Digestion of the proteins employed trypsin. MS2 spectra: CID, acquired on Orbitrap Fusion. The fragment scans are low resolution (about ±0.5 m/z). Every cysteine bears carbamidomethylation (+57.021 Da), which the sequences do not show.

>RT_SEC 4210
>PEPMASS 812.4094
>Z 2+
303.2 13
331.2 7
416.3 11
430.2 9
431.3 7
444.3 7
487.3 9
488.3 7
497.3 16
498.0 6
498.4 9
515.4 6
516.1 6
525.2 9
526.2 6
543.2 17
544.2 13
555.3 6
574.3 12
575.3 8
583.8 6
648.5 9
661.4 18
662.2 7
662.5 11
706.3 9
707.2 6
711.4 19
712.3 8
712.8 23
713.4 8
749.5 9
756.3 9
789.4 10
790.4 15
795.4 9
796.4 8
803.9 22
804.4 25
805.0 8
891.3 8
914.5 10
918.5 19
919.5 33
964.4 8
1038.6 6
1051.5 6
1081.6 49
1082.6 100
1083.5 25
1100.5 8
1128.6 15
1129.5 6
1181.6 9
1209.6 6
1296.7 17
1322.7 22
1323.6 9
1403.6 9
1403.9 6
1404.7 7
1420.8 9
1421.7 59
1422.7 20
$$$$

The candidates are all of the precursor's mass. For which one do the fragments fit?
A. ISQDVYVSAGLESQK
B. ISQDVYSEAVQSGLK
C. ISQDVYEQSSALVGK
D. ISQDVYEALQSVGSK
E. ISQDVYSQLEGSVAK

Candidate C. Looking at matched b and y ions, we get 10 for A, 9 for B, 16 for C, 9 for D and 9 for E.

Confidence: secure, 99%
Fragment assignments:
303.2 y3
331.2 y7^2+
416.3 y4
444.3 b4
487.3 y5
515.4 a5
543.2 b5
574.3 y6
648.5 y12^2+
661.4 y7
662.2 y7 M+1
706.3 b6
712.8 y13^2+
756.3 y14^2+
789.4 y8
918.5 y9
1081.6 y10
1420.8 b13